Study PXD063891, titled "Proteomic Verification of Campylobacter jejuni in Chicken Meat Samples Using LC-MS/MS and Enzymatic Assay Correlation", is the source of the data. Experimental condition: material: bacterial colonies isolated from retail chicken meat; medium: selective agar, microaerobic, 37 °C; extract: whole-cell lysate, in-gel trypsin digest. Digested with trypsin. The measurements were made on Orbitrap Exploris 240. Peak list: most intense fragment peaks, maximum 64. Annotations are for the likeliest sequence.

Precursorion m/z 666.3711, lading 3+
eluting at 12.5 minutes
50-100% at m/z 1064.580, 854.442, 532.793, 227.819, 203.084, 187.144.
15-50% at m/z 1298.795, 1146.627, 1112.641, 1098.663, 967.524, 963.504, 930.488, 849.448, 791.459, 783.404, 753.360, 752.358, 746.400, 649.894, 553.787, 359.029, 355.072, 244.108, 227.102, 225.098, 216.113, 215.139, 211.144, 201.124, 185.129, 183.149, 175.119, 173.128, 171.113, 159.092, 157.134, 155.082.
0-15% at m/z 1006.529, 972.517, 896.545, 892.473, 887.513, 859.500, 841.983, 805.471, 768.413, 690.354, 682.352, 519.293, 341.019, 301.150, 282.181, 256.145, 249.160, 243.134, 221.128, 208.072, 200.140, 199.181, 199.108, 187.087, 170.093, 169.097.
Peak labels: 175.119 -> y1 +R; 1098.663 -> y10; 649.894 -> y12++ +TV; 791.459 -> y14++ +PW; 841.983 -> y15++ +T; 244.108 -> b2 +GW; 216.113 -> a2; 159.092 -> imm. W
Rank 1: GWATPWTVGAEKQILALR (90%)
Error: +1.0 ppm
Matched intensity: 15%
Bonds covered: 6 of 17
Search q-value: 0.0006
Observed mass: 1996.091 Da
Stretches of unproven order: G1-W2, P5-W6, T7-V8, G9-L17